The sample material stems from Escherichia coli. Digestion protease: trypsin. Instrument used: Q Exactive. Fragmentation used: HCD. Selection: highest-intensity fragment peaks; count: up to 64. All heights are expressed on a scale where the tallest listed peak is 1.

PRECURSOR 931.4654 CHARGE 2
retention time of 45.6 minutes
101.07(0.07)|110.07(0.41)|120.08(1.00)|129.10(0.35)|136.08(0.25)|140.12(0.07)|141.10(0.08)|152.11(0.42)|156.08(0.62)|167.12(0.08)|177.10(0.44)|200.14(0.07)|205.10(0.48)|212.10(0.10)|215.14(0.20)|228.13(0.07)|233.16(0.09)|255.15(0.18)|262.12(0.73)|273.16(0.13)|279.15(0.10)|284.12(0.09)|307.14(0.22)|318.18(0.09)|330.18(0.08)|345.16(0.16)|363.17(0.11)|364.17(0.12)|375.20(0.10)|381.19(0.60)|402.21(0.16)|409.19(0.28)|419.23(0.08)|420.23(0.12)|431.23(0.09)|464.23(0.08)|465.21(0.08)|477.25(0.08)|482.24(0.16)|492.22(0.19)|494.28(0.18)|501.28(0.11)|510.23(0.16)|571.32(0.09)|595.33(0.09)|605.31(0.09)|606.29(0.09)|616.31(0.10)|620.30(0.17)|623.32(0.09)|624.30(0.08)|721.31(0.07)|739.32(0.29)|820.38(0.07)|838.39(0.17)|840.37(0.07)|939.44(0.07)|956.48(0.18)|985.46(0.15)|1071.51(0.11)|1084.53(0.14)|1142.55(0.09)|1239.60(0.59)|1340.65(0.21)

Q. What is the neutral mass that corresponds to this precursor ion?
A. Computed: 1860.916 Da. Method: (m/z − 1.00728) × 2.

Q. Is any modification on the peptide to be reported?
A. Yes, the following: crotonylation on K12.

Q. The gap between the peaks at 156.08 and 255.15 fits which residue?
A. The residue matching the gap of 99.07 is valine (V), residue mass 99.07.

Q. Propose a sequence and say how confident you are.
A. GFGFITPADGSK[Crotonyl]DVFVH, probability 90%

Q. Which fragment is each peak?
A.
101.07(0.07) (?)|110.07(0.41) (H immonium)|120.08(1.00) (F immonium)|129.10(0.35) (?)|136.08(0.25) (?)|140.12(0.07) (?)|141.10(0.08) (?)|152.11(0.42) (?)|156.08(0.62) (y1)|167.12(0.08) (?)|177.10(0.44) (a2)|200.14(0.07) (?)|205.10(0.48) (b2)|212.10(0.10) (?)|215.14(0.20) (int IT)|228.13(0.07) (?)|233.16(0.09) (?)|255.15(0.18) (y2)|262.12(0.73) (b3)|273.16(0.13) (?)|279.15(0.10) (?)|284.12(0.09) (int PAD)|307.14(0.22) (?)|318.18(0.09) (int GFI)|330.18(0.08) (?)|345.16(0.16) (?)|363.17(0.11) (?)|364.17(0.12) (?)|375.20(0.10) (?)|381.19(0.60) (a4)|402.21(0.16) (y3)|409.19(0.28) (b4)|419.23(0.08) (int GFIT)|420.23(0.12) (?)|431.23(0.09) (?)|464.23(0.08) (?)|465.21(0.08) (?)|477.25(0.08) (?)|482.24(0.16) (?)|492.22(0.19) (?)|494.28(0.18) (?)|501.28(0.11) (y4)|510.23(0.16) (?)|571.32(0.09) (?)|595.33(0.09) (a6)|605.31(0.09) (b6-18)|606.29(0.09) (?)|616.31(0.10) (y5)|620.30(0.17) (y11^2)|623.32(0.09) (b6)|624.30(0.08) (?)|721.31(0.07) (?)|739.32(0.29) (?)|820.38(0.07) (?)|838.39(0.17) (?)|840.37(0.07) (?)|939.44(0.07) (?)|956.48(0.18) (y8)|985.46(0.15) (?)|1071.51(0.11) (y9)|1084.53(0.14) (?)|1142.55(0.09) (y10)|1239.60(0.59) (y11)|1340.65(0.21) (y12)

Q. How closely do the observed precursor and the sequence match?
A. The theoretical m/z is 931.4596, which gives an error of +6.2 ppm.

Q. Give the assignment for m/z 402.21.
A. m/z 402.21 = y3; the last 3 residues (FVH), charge 1+.